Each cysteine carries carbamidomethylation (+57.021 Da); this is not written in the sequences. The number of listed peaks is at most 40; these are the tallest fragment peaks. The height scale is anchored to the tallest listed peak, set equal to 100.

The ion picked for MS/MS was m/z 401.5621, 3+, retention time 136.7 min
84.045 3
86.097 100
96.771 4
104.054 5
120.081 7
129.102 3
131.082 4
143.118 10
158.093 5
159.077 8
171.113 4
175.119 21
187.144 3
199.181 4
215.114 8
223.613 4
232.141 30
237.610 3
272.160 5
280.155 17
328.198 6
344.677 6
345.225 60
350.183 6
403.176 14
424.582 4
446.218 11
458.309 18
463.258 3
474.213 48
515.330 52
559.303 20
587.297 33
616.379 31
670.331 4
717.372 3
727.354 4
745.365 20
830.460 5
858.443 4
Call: MRDAITGLIGR
Conf.: 0.99
Elemental formula: C50H91N17O15S
Monoisotopic mass: 1201.6601 Da
Precursor mass error: +3.6 ppm
Measured neutral mass: 1201.664 Da
Residues the ladder does not order: M1-D3
Marked peaks: {"immonium L/I": 86.097, "y3": 345.225, "y5": 515.330, "b4": 474.213, "b5": 587.297, "y6": 616.379, "y2": 232.141, "y1": 175.119, "a5": 559.303, "b7": 745.365, "y4": 458.309, "b3": 403.176, "a4": 446.218, "GL-CO internal": 143.118, "y2-NH3": 215.114, "TG internal": 159.077, "b6++": 344.677, "y3-NH3": 328.198, "immonium M": 104.054, "a8": 830.460, "ITG internal": 272.160, "y1-NH3": 158.093, "b8": 858.443, "b7-H2O": 727.354, "GL internal": 171.113, "b6-H2O": 670.331, "TG-CO internal": 131.082, "a7": 717.372, "b4++": 237.610}

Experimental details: Proteolysis was carried out with trypsin. The fragmentation method was HCD, and the measurements were made on Q Exactive.